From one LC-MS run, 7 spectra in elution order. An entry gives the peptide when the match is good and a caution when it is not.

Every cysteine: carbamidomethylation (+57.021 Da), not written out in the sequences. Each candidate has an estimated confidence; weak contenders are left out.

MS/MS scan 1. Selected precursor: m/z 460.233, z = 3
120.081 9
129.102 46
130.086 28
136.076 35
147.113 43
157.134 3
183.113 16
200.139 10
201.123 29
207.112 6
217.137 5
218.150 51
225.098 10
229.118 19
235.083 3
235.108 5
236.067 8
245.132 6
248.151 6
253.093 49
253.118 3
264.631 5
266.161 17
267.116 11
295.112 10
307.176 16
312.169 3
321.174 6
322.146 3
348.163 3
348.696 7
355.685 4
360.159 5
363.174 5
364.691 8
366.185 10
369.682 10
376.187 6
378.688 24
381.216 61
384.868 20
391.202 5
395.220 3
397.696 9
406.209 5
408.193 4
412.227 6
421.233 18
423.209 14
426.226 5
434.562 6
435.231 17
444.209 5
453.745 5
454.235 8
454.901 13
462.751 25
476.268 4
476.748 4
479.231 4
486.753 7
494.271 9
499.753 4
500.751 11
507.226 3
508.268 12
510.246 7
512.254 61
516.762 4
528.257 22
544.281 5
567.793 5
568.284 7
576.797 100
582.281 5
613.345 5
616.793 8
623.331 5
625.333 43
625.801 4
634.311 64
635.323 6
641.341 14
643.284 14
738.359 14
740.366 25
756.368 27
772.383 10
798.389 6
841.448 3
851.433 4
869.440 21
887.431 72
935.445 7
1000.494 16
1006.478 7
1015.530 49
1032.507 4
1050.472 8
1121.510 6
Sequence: unidentified

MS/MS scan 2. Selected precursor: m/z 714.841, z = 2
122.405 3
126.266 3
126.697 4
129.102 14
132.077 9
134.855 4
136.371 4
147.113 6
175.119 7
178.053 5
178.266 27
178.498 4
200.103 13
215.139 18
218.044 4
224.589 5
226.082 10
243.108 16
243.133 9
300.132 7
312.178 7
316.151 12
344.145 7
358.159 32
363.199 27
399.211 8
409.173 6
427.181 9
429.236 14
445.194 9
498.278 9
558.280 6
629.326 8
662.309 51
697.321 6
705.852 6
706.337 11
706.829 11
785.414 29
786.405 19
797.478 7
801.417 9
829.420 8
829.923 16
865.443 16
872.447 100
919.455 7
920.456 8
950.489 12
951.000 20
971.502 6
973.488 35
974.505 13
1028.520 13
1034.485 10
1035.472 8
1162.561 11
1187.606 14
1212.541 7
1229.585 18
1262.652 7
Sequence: AQSNGWGVMVSHR
Certainty: 0.99
Elemental formula: C60H93N21O18S
Calculated mass: 1427.6728 Da
Order not fixed by the main ion series: A1-Q2, S3-N4, G7-V8
Annotated peaks: 175.119 y1 | 200.103 b2 | 312.178 y2 | 399.211 y3 | 498.278 y4 | 629.326 y5 | 705.852 precursor-18^2+ | 706.337 precursor-17^2+ | 785.414 y7 | 971.502 y8 | 1028.520 y9 | 1212.541 y11-17 | 1229.585 y11

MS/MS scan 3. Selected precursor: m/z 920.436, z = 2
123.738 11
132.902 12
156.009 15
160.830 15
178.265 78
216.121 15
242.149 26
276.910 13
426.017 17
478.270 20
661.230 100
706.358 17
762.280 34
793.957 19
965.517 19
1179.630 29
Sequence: [+43.0058]-VVVHKETEITPEDGED
Certainty: 0.40
Annotated peaks: 242.149 b2 | 478.270 b4 | 661.230 y6 | 762.280 y7 | 965.517 b8 | 1179.630 b10

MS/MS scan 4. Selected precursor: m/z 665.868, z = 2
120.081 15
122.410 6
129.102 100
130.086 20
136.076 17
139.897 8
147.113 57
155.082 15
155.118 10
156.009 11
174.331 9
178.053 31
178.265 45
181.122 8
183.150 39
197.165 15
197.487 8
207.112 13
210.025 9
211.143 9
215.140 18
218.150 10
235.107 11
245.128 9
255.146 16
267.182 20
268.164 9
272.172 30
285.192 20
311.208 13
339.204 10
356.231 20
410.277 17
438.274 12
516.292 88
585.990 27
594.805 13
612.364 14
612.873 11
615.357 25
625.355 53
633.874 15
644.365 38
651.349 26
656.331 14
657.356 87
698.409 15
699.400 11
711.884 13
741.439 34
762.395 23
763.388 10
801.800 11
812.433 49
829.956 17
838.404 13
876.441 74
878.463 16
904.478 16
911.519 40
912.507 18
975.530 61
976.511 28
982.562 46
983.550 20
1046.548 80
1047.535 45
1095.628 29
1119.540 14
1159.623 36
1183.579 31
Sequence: [+43.0058]-KLAVNM[+15.9949]VPFPR
Certainty: 0.80
Alternative assignments: K[+43.0058]LAVNM[+15.9949]VPFPR (confidence 0.05)
Localization is not certain.
Annotated peaks for the leading candidate: 120.081 immonium F | 255.146 y2-17 | 267.182 b2-18 | 268.164 b2-17 | 272.172 y2 | 285.192 b2 | 339.204 b3-17 | 356.231 b3 | 438.274 b4-17 | 516.292 y4 | 615.357 y5 | 633.874 precursor-64^2+ | 657.356 precursor-17^2+ | 762.395 y6 | 876.441 y7 | 912.507 b8 | 1046.548 y9 | 1095.628 y10-64 | 1159.623 y10

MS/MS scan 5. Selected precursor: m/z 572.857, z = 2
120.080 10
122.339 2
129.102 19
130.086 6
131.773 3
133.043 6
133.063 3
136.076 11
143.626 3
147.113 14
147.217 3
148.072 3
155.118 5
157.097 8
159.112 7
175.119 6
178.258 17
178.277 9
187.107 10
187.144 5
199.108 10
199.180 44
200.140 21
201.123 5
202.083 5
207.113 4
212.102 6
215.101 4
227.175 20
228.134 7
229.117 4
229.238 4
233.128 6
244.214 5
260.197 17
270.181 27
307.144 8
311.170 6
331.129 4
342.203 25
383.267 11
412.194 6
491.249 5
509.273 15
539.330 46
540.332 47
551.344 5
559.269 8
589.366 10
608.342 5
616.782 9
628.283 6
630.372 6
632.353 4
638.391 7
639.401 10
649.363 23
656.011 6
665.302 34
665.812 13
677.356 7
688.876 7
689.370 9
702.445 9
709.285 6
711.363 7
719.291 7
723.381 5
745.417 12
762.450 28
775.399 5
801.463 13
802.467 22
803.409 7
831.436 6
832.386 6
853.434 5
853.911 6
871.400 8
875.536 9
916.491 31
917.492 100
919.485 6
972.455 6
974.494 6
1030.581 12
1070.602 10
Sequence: [+43.0058]-LLIIGTTSRK
Certainty: 0.85
Elemental formula: C50H93N15O15
Calculated mass: 1143.6976 Da
Order not fixed by the main ion series: G5-R9
Annotated peaks: 129.102 a1 | 130.086 y1-17 | 147.113 y1 | 157.097 b1 | 270.181 b2 | 383.267 b3 | 649.363 y6 | 745.417 y7-17 | 762.450 y7 | 875.536 y8

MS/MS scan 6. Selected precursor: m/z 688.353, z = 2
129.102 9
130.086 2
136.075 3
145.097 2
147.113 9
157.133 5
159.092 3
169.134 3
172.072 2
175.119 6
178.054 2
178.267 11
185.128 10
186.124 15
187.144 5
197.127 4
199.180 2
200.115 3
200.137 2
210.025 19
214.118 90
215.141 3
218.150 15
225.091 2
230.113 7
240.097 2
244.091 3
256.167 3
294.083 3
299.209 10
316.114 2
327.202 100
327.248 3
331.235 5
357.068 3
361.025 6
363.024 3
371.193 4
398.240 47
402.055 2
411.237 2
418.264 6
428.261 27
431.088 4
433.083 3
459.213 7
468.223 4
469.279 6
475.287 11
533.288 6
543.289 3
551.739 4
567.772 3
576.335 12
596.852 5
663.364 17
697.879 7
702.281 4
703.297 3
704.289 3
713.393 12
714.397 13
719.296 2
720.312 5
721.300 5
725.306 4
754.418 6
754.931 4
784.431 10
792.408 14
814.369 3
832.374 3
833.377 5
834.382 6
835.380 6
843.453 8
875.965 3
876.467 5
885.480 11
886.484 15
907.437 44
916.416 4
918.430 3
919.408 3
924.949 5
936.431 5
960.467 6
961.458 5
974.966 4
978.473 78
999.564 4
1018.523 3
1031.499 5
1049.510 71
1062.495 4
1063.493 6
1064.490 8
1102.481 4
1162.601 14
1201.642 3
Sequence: [+43.0058]-GILAADESTGSIAK
Certainty: 0.90
Elemental formula: C57H98N16O23
Calculated mass: 1374.6991 Da
Order not fixed by the main ion series: G1-I2
Annotated peaks: 129.102 y1-18 | 130.086 y1-17 | 147.113 y1 | 157.133 LA-28 internal | 185.128 LA internal | 186.124 a2 | 200.137 y2-18 | 214.118 b2 | 218.150 y2 | 256.167 LAA internal | 299.209 a3 | 316.114 ADE internal | 327.202 b3 | 331.235 y3 | 371.193 LAAD internal | 398.240 b4 | 418.264 y4 | 469.279 b5 | 475.287 y5 | 576.335 y6 | 663.364 y7 | 792.408 y8 | 907.437 y9 | 960.467 y10-18 | 978.473 y10 | 1031.499 y11-18 | 1049.510 y11 | 1162.601 y12

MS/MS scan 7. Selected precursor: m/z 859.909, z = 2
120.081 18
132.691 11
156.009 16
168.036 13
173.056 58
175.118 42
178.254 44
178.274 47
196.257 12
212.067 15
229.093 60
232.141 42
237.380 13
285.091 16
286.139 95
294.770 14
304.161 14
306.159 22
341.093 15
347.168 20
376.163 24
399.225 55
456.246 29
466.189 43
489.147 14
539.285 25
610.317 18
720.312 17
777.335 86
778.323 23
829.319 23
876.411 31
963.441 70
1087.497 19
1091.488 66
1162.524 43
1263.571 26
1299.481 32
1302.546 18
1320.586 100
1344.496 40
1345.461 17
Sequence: [+43.0058]-EILGTAQSVGCNVDGR
Certainty: 0.90
Elemental formula: C68H115N23O27S
Calculated mass: 1717.8053 Da
Order not fixed by the main ion series: C11-V13
Annotated peaks: 173.056 b1 | 175.118 y1 | 232.141 y2 | 286.139 b2 | 347.168 y3 | 399.225 b3 | 456.246 b4 | 539.285 b5-18 | 610.317 b6-18 | 720.312 y6 | 777.335 y7 | 876.411 y8 | 963.441 y9 | 1091.488 y10 | 1162.524 y11 | 1263.571 y12 | 1320.586 y13

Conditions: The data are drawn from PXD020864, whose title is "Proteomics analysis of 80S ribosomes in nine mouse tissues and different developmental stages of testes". Sample organism: Mus musculus. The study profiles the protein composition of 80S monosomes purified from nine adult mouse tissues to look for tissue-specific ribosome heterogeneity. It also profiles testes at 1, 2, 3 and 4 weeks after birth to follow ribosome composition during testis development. Sample details: material: brain; time: adult; extract: 80S ribosome (monosome) proteins. Protease used: trypsin. Run on Orbitrap Fusion Lumos, fragmented with HCD.